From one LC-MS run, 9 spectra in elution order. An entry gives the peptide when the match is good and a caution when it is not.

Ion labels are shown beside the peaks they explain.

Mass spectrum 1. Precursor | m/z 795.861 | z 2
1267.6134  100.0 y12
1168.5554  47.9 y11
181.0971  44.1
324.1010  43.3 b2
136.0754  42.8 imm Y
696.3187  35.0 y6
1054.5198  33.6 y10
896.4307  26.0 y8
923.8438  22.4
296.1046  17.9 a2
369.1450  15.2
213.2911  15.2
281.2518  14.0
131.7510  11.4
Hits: {"YC[+57.0215]VNSASLAFSDEK": "highly likely"}
Intensity explained: 74%
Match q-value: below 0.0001
Measured neutral mass: 1589.707 Da

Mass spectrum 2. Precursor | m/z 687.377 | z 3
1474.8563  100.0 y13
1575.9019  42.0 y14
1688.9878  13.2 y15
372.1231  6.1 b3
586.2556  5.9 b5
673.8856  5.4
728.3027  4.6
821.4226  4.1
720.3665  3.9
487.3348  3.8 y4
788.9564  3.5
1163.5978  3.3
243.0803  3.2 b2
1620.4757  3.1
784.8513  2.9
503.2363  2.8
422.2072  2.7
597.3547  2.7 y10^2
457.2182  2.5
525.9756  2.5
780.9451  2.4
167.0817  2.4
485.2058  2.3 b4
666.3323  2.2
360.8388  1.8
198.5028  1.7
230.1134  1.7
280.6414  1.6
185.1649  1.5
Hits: {"[-17.0265]-QMEITPAIRQHVADRLAK": "highly likely"}
Intensity explained: 76%
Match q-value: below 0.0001
Measured neutral mass: 2059.109 Da

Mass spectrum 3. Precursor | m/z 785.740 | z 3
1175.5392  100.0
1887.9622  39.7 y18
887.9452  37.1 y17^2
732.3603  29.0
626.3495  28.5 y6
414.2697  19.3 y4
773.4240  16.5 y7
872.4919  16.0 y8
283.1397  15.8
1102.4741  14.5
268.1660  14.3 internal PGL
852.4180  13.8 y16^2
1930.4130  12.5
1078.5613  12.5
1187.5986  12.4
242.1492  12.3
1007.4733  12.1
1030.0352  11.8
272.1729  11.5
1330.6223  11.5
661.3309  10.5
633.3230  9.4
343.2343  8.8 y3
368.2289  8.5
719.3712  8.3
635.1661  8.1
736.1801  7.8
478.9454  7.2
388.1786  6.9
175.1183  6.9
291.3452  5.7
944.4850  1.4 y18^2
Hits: {"EAPGLIADGRDMGTVVFPDAPVK": "highly likely"}
Intensity explained: 37%
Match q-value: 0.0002
Measured neutral mass: 2354.198 Da

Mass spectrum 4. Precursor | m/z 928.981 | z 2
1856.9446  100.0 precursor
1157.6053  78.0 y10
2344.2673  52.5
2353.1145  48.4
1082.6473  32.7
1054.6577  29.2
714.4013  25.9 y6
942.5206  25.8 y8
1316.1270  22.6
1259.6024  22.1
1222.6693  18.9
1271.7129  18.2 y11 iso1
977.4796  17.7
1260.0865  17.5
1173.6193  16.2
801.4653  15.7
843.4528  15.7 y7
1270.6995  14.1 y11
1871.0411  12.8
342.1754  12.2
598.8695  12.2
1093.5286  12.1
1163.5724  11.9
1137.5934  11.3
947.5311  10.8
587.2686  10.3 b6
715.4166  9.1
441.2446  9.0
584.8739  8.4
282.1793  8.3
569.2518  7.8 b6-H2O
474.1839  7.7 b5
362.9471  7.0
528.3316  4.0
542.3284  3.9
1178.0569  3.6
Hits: {"ASEGELLSQVEPEDLIK": "highly likely"}
Intensity explained: 41%
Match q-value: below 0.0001
Measured neutral mass: 1855.947 Da

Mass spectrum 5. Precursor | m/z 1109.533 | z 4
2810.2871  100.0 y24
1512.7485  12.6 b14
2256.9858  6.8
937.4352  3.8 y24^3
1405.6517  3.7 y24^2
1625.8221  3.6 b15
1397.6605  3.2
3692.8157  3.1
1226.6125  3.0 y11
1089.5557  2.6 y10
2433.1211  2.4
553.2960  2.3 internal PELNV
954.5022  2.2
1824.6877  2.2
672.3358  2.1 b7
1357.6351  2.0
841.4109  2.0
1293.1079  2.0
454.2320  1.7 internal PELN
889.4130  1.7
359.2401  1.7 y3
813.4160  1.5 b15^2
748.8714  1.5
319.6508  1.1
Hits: {"AAMADVLKVQDQNQIPELNVYQC[+57.0215]GTYQMHSLSEAQDIAR": "about even"}
Measured neutral mass: 4434.103 Da

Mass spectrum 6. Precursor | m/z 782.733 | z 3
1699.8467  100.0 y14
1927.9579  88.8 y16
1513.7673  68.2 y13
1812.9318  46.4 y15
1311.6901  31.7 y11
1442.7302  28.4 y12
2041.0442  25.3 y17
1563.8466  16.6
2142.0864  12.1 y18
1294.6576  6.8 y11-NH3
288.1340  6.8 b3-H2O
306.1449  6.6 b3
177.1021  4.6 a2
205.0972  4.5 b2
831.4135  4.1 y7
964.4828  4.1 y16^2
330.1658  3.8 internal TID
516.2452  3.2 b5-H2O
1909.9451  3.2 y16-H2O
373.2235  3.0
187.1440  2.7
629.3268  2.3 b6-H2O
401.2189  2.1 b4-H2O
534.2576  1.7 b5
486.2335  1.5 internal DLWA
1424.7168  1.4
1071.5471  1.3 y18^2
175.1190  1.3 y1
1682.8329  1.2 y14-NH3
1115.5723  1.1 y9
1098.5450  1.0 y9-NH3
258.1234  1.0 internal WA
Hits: {"GFTIDLWAMPVQRPYNPNAR": "about even", "GFTLDLWAMPVQRPYNPNAR": "about even"}
The I/L forms fit the peaks equally well.
Measured neutral mass: 2345.177 Da

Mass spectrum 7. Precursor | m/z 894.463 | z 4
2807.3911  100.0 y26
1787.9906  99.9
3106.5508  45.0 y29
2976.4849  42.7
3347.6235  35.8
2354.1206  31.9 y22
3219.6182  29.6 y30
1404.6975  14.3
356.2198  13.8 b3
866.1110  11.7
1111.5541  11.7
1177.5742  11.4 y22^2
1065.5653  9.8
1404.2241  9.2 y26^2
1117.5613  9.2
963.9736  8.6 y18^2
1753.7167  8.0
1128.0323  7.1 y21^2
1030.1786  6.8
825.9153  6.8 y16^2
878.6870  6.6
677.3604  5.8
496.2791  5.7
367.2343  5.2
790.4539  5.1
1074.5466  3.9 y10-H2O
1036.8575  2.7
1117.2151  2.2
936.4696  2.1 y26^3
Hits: {"ILEIEGLPDLKVEQAFELTDASAERSAAGC[+57.0215]TIK": "about even"}
Measured neutral mass: 3573.823 Da

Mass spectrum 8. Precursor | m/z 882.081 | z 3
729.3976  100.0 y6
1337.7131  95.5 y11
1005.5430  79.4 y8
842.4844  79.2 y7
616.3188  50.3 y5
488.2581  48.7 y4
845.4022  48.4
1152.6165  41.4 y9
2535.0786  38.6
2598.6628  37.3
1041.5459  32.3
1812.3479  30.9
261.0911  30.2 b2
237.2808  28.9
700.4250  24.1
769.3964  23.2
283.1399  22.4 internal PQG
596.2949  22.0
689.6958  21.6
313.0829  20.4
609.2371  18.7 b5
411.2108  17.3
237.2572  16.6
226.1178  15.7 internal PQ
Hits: {"MEFSNPFDNPQGQFYILQNAQR": "highly likely"}
Intensity explained: 62%
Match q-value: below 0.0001
Measured neutral mass: 2643.221 Da

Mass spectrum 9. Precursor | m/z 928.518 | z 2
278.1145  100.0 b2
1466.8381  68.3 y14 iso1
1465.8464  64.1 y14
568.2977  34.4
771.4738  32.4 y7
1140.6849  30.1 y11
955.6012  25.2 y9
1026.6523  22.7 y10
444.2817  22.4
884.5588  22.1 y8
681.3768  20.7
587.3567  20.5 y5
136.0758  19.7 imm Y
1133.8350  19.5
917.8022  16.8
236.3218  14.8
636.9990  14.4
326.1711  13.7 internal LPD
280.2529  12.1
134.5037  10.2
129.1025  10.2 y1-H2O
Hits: {"YNLPDLNAAIALAQLQK": "highly likely"}
Intensity explained: 72%
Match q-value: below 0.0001
Measured neutral mass: 1855.021 Da

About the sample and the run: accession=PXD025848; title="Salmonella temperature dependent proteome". This one is from Salmonella enterica subsp. enterica serovar Typhimurium str. 14028S. Late-log cells lysed in 9.3 M urea; DTT reduction, iodoacetamide alkylation, LysC/trypsin digestion; nano-LC on PepMap C18 (50 cm, 180 min gradient) with Q Exactive Plus, data-dependent MS/MS, label-free quantification. The sample: strain: 14028s (NCTC 12023); genotype: wild type; material: whole cell lysate; treatment: growth temperature 20 °C; medium: LB medium. Cleaved with trypsin.